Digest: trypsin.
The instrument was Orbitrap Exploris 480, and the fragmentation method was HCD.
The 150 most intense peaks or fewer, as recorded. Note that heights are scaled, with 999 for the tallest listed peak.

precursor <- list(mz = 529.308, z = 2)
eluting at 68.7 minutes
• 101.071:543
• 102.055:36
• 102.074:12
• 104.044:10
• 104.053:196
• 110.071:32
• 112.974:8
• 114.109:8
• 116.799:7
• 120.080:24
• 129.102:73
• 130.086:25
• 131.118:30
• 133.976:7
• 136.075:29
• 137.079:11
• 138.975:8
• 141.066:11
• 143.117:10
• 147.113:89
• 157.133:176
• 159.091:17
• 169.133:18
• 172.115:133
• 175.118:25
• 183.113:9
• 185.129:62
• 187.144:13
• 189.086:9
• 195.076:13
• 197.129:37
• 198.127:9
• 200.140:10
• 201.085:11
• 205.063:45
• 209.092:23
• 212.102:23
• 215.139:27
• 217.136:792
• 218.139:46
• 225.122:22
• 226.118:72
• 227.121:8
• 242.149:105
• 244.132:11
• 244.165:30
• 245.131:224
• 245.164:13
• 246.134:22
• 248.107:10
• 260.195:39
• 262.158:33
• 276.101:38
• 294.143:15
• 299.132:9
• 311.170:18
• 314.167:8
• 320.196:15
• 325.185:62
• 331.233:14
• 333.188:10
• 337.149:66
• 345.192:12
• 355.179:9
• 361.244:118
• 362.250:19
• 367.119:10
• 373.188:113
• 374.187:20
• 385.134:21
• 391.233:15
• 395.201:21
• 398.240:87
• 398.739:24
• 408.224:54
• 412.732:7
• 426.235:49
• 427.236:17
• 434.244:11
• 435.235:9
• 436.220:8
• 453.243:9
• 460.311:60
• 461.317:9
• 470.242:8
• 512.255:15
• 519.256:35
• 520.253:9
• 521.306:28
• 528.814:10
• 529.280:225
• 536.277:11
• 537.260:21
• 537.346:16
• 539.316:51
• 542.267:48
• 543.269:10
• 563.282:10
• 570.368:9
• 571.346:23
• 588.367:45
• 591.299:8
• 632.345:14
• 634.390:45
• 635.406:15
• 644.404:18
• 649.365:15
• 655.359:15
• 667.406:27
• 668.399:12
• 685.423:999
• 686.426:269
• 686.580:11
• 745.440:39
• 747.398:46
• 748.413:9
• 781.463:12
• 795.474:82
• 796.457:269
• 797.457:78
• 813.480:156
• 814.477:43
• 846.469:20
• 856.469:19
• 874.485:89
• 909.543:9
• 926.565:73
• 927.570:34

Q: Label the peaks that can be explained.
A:
147.113,y1 +K
260.195,y2 +L
361.244,y3 +T
460.311,y4 +V
588.367,y5 +Q
685.423,y6 +P
813.480,y7 +Q
926.565,y8 +L
245.131,b2 +ML
373.188,b3 +Q
470.242,b4 +P
129.102,y1-H2O
130.086,y1-NH3
571.346,y5-NH3
667.406,y6-H2O
668.399,y6-NH3
795.474,y7-H2O
796.457,y7-NH3
398.240,y7-H2O++
909.543,y8-NH3
355.179,b3-H2O
217.136,a2
345.192,a3
187.144,TL-CO internal
197.129,TL-H2O internal
215.139,TL internal
226.118,QP internal
242.149,LQ internal
325.185,PQV internal
426.235,PQVT internal
453.243,QPQV internal
539.316,PQVTL internal
101.071,imm. Q
104.053,imm. M
102.074,imm. Q iso1
218.139,a2 iso1
227.121,QP internal iso1
246.134,b2 iso1
362.250,y3 iso1
398.739,y7-H2O++ iso1
427.236,PQVT internal iso1
461.317,y4 iso1
686.426,y6 iso1
797.457,y7-NH3 iso1
814.477,y7 iso1
927.570,y8 iso1

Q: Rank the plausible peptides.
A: MLQPQVTLK
ID confidence: 0.99

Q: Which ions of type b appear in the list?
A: b2, b3 and b4.

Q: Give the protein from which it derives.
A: Ribonuclease E (rne, Q1MIH4, Rhizobium johnstonii), residues 455 to 463 (other genes whose proteins hold it: 2).